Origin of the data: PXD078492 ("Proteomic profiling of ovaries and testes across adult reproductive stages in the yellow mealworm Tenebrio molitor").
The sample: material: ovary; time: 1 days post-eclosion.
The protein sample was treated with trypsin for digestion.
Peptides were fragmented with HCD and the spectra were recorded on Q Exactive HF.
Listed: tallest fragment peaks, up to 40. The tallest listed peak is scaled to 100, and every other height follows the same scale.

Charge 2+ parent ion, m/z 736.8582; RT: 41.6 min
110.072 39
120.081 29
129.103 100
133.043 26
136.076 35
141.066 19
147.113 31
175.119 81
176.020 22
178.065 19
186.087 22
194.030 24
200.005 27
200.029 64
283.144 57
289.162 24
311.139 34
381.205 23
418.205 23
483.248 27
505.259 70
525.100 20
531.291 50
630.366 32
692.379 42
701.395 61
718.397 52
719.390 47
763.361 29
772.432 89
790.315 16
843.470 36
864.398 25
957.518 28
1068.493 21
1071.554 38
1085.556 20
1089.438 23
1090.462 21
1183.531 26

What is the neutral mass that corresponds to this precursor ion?
1471.702 Da, which is the difference m/z − 1.00728 multiplied by 2.

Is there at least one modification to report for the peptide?
No.

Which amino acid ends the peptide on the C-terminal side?
Arginine (R)

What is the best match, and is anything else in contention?
ANSENNAAAVIENR
Posterior probability: 0.99

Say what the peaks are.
[(175.119, "y1 +R"), (289.162, "y2 +N"), (418.205, "y3 +E"), (531.291, "y4 +I"), (701.395, "y6 +AV"), (772.432, "y7 +A"), (843.470, "y8 +A"), (957.518, "y9 +N"), (1071.554, "y10 +N"), (186.087, "b2 +AN")]

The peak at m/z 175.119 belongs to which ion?
m/z 175.119 = y1; the last residue (R), charge 1+.

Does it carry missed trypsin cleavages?
There are none.

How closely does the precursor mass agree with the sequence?
The m/z should be 736.8580 in theory, so the error is +0.2 ppm.